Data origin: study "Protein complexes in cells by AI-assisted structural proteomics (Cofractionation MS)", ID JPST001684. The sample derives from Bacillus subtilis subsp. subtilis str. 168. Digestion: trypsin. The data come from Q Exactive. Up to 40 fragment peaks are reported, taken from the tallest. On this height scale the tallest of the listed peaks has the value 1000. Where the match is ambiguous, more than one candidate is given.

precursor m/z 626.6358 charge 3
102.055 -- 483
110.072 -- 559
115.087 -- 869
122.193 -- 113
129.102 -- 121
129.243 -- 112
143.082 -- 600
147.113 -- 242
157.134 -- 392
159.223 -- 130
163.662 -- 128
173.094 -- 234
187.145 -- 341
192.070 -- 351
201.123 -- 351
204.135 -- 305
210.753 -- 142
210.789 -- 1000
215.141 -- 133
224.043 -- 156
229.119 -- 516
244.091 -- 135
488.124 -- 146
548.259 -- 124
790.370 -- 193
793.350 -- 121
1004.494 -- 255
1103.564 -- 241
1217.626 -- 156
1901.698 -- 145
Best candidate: AAENEM[Oxidation]IVTLDDQERK
Assignment confidence: 90%
Mods: oxidation on M6; Precursor error: +1.0 ppm; From protein: Phenylalanine--tRNA ligase beta subunit (pheT, P17922); Position in protein: 290-305; Organism: Bacillus subtilis; Observed mass: 1876.886 Da; Residues the ladder does not order: E3-I7, T9-L10, D11-R15
Identified fragments: {"147.113": "y1", "790.370": "y6", "1004.494": "y8", "1103.564": "y9", "143.082": "b2", "129.102": "y1-H2O", "115.087": "a2", "102.055": "immonium E"}